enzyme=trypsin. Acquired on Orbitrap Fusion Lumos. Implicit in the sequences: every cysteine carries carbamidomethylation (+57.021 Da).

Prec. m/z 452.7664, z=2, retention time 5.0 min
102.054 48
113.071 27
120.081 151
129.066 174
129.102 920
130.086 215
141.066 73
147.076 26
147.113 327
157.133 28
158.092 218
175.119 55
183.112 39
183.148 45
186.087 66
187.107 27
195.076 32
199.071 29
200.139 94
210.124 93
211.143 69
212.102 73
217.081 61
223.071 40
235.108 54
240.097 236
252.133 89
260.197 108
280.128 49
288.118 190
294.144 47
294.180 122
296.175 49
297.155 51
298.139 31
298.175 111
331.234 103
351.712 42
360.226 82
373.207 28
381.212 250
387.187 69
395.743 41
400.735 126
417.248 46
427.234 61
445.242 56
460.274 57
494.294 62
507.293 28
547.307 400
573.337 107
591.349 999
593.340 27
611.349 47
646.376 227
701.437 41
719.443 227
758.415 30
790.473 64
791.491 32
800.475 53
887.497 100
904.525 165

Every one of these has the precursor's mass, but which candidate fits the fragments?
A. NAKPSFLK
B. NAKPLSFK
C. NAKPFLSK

B, NAKPLSFK.

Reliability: very strong, 99%
Fragment ions: y1 at 147.113; y2 at 294.180; y3 at 381.212; y4 at 494.294; y5 at 591.349; y5(2+) at 296.175; y6 at 719.443; y6(2+) at 360.226; y7 at 790.473; y7(2+) at 395.743; b2 at 186.087; b6 at 611.349; b7 at 758.415; y1-H2O at 129.102; y1-NH3 at 130.086; y5-H2O at 573.337; y6-H2O at 701.437; y6-NH3(2+) at 351.712; b3-NH3 at 297.155; b5-NH3 at 507.293; b6-H2O at 593.340; a2 at 158.092; prec at 904.525; int. PL-CO at 183.148; int. AK at 200.139; int. PL at 211.143; int. SF at 235.108; int. PLS at 298.175; int. PLSF at 445.242; immonium F at 120.081